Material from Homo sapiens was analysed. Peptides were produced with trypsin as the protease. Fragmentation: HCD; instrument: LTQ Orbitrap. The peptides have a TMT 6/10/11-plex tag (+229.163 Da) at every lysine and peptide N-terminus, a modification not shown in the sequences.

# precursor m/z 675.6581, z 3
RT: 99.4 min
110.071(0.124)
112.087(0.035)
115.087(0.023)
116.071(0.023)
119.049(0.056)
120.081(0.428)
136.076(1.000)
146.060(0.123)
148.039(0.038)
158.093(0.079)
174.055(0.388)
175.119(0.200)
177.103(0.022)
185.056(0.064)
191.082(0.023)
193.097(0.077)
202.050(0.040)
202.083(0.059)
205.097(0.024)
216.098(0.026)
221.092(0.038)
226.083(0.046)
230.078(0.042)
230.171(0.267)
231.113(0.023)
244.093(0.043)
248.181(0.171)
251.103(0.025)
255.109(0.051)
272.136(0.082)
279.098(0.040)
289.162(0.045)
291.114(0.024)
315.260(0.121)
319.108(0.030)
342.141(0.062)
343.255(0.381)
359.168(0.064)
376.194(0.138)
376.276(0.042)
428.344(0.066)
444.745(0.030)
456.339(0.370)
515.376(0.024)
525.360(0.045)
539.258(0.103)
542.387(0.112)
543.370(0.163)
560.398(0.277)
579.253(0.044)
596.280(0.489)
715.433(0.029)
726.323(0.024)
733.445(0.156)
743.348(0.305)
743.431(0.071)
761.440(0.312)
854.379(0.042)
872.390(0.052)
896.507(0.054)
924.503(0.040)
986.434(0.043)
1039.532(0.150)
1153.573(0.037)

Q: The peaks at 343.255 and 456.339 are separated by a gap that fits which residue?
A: The gap amounts to 113.084; the matching residue is leucine or isoleucine (L/I) at residue mass 113.084.

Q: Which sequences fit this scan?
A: LISW[Dioxidation]YDNEFGYSNR (confidence 0.90)

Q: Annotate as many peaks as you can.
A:
| m/z | ion |
|---|---|
| 136.076 | imm. Y |
| 596.280 | y5 |
| 120.081 | imm. F |
| 343.255 | b1 |
| 456.339 | b2 |
| 761.440 | b4 |
| 743.348 | y6 |
| 230.171 | whole tag |
| 175.119 | y1 |
| 543.370 | b3 |
| 733.445 | a4 |
| 1039.532 | b6 |
| 376.194 | y3 |
| 315.260 | a1 |
| 539.258 | y4 |
| 272.136 | y2-17 |
| 158.093 | y1-17 |
| 193.097 | internal GY-28 |
| 743.431 | b4-18 |
| 428.344 | a2 |
| 359.168 | y3-17 |
| 202.083 | internal SN |
| 896.507 | a5 |
| 872.390 | y7 |
| 226.083 | internal NE-18 |
| 525.360 | b3-18 |
| 289.162 | y2 |
| 579.253 | y5-17 |
| 244.093 | internal NE |
| 986.434 | y8 |
| 230.078 | internal DN |
| 854.379 | y7-18 |
| 279.098 | internal YD |
| 924.503 | b5 |
| 221.092 | internal GY |
| 1153.573 | b7 |
| 112.087 | imm. R-17 |
| 216.098 | internal NE-28 |
| 251.103 | internal YS |
| 515.376 | a3 |
| 205.097 | internal FG |
| 726.323 | y6-17 |
| 177.103 | internal FG-28 |

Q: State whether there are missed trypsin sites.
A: There are none.